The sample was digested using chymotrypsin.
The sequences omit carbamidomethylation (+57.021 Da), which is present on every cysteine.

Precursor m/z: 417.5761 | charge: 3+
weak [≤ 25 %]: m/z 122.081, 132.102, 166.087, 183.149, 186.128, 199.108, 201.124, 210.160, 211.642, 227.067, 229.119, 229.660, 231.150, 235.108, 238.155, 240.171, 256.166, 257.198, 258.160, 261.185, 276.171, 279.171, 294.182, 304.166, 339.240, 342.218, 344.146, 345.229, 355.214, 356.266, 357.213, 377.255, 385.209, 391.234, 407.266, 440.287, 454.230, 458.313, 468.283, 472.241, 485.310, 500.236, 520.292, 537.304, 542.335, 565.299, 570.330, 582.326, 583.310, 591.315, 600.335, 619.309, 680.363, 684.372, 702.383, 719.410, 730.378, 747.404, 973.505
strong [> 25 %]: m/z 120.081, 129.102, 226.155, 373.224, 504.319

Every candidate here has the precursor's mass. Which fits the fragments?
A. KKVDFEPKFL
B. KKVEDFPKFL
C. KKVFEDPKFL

(B)
Matched ions (b and y): 8 for A, 10 for B and 8 for C.

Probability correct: 99%
Ions assigned:
y1	132.10
y2	279.17
y3	407.27
y4	504.32
b2	257.20
b2^2+	129.10
b3	356.27
b4	485.31
b5	600.34
b6	747.40
b2-17	240.17
b3-17	339.24
b4-17	468.28
b5-18	582.33
b5-17	583.31
b6-17	730.38
a6	719.41
int(VE-28)	201.12
int(PK)	226.16
int(VE)	229.12
int(KF)	276.17
int(VED)	344.15
int(KVE)	357.21
int(FPK)	373.22
int(KVED)	472.24
int(FPKF)	520.29
immonium F	120.08